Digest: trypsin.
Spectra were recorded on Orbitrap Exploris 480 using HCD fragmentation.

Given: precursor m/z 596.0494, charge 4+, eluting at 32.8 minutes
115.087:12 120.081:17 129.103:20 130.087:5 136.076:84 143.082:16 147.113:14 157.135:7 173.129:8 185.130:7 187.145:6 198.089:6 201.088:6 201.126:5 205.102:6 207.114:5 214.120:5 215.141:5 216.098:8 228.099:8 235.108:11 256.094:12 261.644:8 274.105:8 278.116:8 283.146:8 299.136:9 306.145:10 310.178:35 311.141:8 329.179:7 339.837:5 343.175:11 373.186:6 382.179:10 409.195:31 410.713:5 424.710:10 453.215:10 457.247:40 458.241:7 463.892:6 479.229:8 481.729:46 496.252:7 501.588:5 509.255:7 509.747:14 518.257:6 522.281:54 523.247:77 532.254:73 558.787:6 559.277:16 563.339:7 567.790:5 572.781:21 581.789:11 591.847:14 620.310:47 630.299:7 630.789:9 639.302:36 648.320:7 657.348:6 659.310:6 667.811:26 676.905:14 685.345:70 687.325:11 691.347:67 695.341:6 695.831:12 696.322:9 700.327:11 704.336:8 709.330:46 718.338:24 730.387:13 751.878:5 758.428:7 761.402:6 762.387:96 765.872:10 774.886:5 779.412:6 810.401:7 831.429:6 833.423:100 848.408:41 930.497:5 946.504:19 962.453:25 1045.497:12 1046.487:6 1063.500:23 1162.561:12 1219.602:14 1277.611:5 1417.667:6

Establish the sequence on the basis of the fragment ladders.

Converting the precursor at m/z 596.0494 (4+) to neutral mass gives 2380.168 Da.

Reading from the C-terminal end, the y series starts at water plus a proton (19.018):
y1 147.113: +128.095 = K
y2 310.178: +163.065 = Y
y3 457.247: +147.069 = F
y4 620.310: +163.063 = Y
y5 691.347: +71.037 = A
y6 762.387: +71.040 = A
y7 833.423: +71.036 = A
y8 946.504: +113.081 = L/I
y ion 1219.602: +273.098 = a gap that fits S + W (order open)
Interval from the last y ion to the full peptide (MH+): 1161.57 = unidentified residues

From a start of one proton (1.007), the b ions read from the N-terminal end:
b ion 409.195: +408.188 = unidentified residues
b ion 522.281: +113.086 = L/I
b ion 685.345: +163.064 = Y
b ion 848.408: +163.063 = Y
b ion 962.453: +114.045 = N
b ion 1063.500: +101.047 = T
b ion 1162.561: +99.061 = V

Putting the steps together: <408.188>LYYNTV<273.098>LAAAYFYK. This is not a full sequence. Each L may be isoleucine.

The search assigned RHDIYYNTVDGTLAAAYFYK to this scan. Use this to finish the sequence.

The gap of 408.188 is RHD, calculated 408.187.
The gap of 273.098 is DGT, calculated 273.096.
The whole peptide comes to 2380.149 Da, against 2380.168 measured.

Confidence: confident
Annotated peaks: [(115.087, "internal AA-CO"), (120.081, "immonium F"), (129.103, "y1-H2O+"), (130.087, "y1-NH3+"), (136.076, "immonium Y"), (143.082, "internal AA"), (147.113, "y1+"), (157.135, "internal LA-CO"), (173.129, "internal TV-CO"), (185.130, "internal LA"), (187.145, "internal TL-CO"), (198.089, "internal NT-H2O"), (201.126, "internal TV"), (205.102, "b3++"), (207.114, "internal AY-CO"), (214.120, "internal AAA"), (215.141, "internal TL"), (216.098, "internal NT"), (235.108, "internal AY"), (256.094, "internal DGT-H2O"), (261.644, "b4++"), (274.105, "internal DGT"), (278.116, "internal YN"), (283.146, "internal YF-CO"), (306.145, "internal AAY"), (310.178, "y2+"), (311.141, "internal YF"), (343.175, "b5++"), (373.186, "y6-NH3++"), (382.179, "internal AYF"), (409.195, "b3+"), (424.710, "b6++"), (453.215, "internal AAYF"), (457.247, "y3+"), (479.229, "b12+++"), (481.729, "b7++"), (522.281, "b4+"), (523.247, "b8-H2O++"), (532.254, "b8++"), (572.781, "b9-H2O++"), (581.789, "b9++"), (620.310, "y4+"), (630.299, "b10-H2O++"), (630.789, "b10-NH3++"), (639.302, "b10++"), (657.348, "a5+"), (667.811, "b11++"), (685.345, "b5+"), (691.347, "y5+"), (709.330, "b12-H2O++"), (718.338, "b12++"), (762.387, "y6+"), (765.872, "b13-H2O++"), (774.886, "b13++"), (810.401, "b14++"), (833.423, "y7+"), (848.408, "b6+"), (946.504, "y8+"), (962.453, "b7+"), (1045.497, "b8-H2O+"), (1063.500, "b8+"), (1162.561, "b9+"), (1219.602, "y11+"), (1417.667, "b12-H2O+")]